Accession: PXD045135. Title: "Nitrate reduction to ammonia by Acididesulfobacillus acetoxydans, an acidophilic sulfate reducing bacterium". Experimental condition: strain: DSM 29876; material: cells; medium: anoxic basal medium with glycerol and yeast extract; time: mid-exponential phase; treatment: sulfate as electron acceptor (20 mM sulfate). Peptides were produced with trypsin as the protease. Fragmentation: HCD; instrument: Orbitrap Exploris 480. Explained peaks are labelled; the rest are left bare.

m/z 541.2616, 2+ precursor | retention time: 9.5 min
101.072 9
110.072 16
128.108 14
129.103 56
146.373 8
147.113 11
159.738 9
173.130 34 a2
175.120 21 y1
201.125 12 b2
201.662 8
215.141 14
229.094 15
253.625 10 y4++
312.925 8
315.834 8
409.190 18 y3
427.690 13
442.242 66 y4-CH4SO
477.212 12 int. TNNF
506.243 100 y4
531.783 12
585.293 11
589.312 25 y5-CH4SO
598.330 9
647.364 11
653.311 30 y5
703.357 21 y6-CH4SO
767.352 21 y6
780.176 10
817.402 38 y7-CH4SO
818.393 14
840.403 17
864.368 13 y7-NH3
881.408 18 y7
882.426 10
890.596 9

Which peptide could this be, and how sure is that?
VTNNFPSM[+15.9949]R
Probability correct: 99%

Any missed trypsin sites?
No site was missed.

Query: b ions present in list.
b2.

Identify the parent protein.
Beta-defensin antibiotic antimicrobial defensin beta signal defensin bd-32 defb-32 (DEACI_2519, A0A8S0W8J0), residues 79 to 87; the same sequence is also encoded elsewhere (other genes: 1).